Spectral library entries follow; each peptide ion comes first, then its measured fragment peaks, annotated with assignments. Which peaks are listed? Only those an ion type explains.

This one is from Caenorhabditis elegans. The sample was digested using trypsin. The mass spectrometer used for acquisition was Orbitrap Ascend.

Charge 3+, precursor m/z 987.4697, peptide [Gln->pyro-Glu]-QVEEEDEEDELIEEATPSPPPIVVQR
183.113 Th, 6 = a2
211.108 Th, 8 = b2
241.082 Th, 15 = int. EE-H2O
245.076 Th, 4 = int. ED
259.092 Th, 24 = int. EE
340.150 Th, 11 = b3
356.109 Th, 5 = int. EED-H2O
370.124 Th, 6 = int. EEE-H2O
374.119 Th, 6 = int. EED
388.135 Th, 5 = int. EEE
402.246 Th, 5 = y3
404.755 Th, 8 = y7^2
453.282 Th, 38 = y8^2
469.193 Th, 13 = b4
503.163 Th, 4 = int. EEED
545.325 Th, 14 = y10^2
595.849 Th, 4 = y11^2
598.237 Th, 8 = b5
711.451 Th, 6 = y6
713.261 Th, 5 = b6
808.508 Th, 8 = y7
842.304 Th, 6 = b7
905.556 Th, 29 = y8
971.349 Th, 6 = b8
992.587 Th, 8 = y9
1089.641 Th, 100 = y10
1190.689 Th, 15 = y11
1215.414 Th, 4 = b10
1261.726 Th, 6 = y12
1328.498 Th, 4 = b11
1390.766 Th, 4 = y13
1519.813 Th, 5 = y14
Confidence: 0.99